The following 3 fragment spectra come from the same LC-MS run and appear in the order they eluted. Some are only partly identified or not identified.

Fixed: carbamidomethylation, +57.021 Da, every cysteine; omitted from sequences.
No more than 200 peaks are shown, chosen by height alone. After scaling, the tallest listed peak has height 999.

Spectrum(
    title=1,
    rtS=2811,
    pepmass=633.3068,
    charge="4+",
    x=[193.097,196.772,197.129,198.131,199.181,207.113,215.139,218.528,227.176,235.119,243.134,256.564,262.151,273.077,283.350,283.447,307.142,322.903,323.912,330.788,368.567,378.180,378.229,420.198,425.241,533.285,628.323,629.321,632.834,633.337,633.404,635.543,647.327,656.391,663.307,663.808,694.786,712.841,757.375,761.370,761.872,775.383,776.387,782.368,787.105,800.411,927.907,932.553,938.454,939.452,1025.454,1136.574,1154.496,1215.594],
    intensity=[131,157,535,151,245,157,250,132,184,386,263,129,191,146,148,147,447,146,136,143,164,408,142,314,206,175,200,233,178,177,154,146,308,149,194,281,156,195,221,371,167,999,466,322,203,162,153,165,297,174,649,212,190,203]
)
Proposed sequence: HPGQINAGYAPVLDCHTAHIACK (confidence 99%)
Ion assignments: internal PV 197.129, internal PV+i 198.131, b2 235.119, y2 307.142, y3 378.180, b4 420.198, internal PVLD 425.241, b5 533.285, y5 628.323, b6 647.327, y11^2 663.307, y11^2+i 663.808, y12^2 712.841, b8-H2O 757.375, y13^2 761.370, y13^2+i 761.872, b8 775.383, b8+i 776.387, y7 800.411, b9 938.454, b9+i 939.452

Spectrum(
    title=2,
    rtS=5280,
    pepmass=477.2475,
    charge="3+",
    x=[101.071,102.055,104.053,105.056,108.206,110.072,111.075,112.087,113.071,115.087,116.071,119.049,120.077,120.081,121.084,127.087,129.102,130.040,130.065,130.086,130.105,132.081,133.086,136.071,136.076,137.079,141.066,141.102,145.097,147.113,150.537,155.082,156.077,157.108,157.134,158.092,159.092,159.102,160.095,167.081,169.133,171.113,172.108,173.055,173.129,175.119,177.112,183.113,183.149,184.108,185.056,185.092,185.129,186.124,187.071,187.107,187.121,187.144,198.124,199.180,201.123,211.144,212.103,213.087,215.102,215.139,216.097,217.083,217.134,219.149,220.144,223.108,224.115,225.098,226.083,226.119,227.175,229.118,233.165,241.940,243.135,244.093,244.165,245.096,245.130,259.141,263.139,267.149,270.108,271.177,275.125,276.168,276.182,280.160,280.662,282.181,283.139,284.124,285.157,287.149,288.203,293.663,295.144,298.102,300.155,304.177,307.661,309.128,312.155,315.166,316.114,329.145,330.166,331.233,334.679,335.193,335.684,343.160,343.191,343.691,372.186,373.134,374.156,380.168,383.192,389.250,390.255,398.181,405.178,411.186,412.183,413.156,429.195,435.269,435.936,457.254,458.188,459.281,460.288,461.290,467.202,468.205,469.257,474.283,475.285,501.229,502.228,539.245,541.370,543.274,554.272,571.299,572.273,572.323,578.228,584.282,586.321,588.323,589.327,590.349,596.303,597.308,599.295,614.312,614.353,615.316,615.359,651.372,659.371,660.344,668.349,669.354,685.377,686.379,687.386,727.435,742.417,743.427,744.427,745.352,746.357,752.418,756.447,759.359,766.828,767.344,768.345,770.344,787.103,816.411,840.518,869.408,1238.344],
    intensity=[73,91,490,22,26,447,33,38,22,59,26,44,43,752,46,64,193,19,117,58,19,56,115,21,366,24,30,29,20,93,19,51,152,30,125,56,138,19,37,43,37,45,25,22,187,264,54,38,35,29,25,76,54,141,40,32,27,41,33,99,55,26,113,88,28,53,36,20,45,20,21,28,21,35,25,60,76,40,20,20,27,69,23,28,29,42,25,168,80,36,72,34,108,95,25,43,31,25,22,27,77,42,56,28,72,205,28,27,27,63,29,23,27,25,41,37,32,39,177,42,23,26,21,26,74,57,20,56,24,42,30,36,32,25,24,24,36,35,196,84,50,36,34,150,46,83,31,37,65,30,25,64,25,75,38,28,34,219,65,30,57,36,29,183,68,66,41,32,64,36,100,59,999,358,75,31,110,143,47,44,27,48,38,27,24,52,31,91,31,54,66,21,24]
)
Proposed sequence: GKEN[Deamidated]ALMPNWLR (confidence 98%)
Ion assignments: Imm-E 102.055, Imm-M 104.053, Imm-M+i 105.056, Imm-R-NH3 112.087, y1-H2O 157.108, y1-NH3 158.092, Imm-W 159.092, Imm-W+i 160.095, y1 175.119, b2 186.124, y2-NH3 271.177, y2 288.203, internal EN[Deamidated]A-H2O 298.102, internal N[Deamidated]AL 300.155, b6^2 307.661, b3 315.166, internal EN[Deamidated]A 316.114, y5-NH3^2 334.679, y5^2 343.191, y5^2+i 343.691, internal PNW 398.181, b4-H2O 412.183, internal EN[Deamidated]AL 429.195, y3-NH3 457.254, y3 474.283, y3+i 475.285, b5 501.229, b5+i 502.228, y4-NH3 571.299, a6 586.321, y4 588.323, y4+i 589.327, b6-H2O 596.303, b6-H2O+i 597.308, b6 614.312, b6+i 615.316, y5-NH3 668.349, y5-NH3+i 669.354, y5 685.377, y5+i 686.379, y5+2i 687.386, b7 745.352, b7+i 746.357, y6 816.411

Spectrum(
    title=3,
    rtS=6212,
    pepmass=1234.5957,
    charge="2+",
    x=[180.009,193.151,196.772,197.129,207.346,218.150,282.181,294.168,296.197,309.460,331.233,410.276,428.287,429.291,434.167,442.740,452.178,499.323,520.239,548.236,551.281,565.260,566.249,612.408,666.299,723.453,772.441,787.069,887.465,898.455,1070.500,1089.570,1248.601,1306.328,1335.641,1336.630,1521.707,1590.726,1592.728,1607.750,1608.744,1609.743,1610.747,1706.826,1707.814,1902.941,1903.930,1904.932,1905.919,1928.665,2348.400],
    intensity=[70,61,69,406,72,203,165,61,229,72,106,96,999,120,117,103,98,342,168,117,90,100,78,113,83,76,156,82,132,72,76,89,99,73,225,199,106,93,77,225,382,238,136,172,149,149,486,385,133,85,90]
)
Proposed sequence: YSNSLPVVSN[Deamidated]ASCTTNCLAPLAK (confidence 45%); or YSNSLPVVSNASCTTN[Deamidated]CLAPLAK (confidence 40%)
Ion assignments, assuming the first: internal PV 197.129, y2 218.150, internal LAP 282.181, internal PVV 296.197, y3 331.233, y4-H2O 410.276, y4 428.287, y4+i 429.291, b4-H2O 434.167, b4 452.178, y5 499.323, b5-NH3 548.236, b5 565.260, y6 612.408, y7 772.441, y11 1248.601, y12 1335.641, y14 1521.707, y15-H2O 1590.726, y15 1608.744, y15+i 1609.743, y15+2i 1610.747, y18 1903.930, y18+i 1904.932

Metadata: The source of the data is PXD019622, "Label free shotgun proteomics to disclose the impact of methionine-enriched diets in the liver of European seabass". Organism: Dicentrarchus labrax. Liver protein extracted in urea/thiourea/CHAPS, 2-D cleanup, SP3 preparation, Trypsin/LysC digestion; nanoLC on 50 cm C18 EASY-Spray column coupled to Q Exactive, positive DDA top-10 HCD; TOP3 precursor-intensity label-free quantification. Conditions of this sample: material: liver; time: 85 days of feeding. The proteins were cleaved with trypsin. The measurements were made on Q Exactive.